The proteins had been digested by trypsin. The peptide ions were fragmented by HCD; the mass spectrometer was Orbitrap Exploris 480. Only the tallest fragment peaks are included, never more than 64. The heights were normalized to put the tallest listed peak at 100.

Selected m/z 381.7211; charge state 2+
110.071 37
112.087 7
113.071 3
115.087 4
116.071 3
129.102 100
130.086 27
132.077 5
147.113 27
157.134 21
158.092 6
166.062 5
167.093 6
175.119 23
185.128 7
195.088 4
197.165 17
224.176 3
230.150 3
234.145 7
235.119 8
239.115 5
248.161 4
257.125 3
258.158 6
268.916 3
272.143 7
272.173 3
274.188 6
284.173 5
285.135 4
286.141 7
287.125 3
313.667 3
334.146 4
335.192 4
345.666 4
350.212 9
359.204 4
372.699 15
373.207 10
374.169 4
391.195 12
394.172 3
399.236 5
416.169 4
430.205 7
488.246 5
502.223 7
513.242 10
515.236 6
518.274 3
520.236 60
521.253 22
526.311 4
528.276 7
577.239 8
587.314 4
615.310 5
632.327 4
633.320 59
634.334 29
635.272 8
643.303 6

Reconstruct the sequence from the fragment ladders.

From precursor m/z 381.7211 and charge 2+, the neutral mass comes to 761.428 Da.

y ladder from the C-terminus, baseline water + proton = 19.018:
y1 147.113: +128.095 = K
y2 248.161: +101.048 = T
y3 335.192: +87.031 = S
y 521.253: +186.061 = a mass that would fit W, or A + D, or E + G
y 634.334: +113.081 = L/I
Last y -> MH+ (whole peptide): 128.10 = K

Combined: KL[186.061]STK. These steps give only the mass of each gap. I and L are not distinguished.

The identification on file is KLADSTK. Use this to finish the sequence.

AD accounts for the 186.061 gap (calc. 186.064).
Whole peptide: calculated 761.428 Da, measured 761.428.

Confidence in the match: 0.98
Peak annotations:
* 129.102 = y1-H2O
* 130.086 = y1-NH3
* 147.113 = y1
* 224.176 = b2-H2O
* 230.150 = y2-H2O
* 248.161 = y2
* 335.192 = y3
* 373.207 = p-NH3 2+
* 521.253 = y5
* 634.334 = y6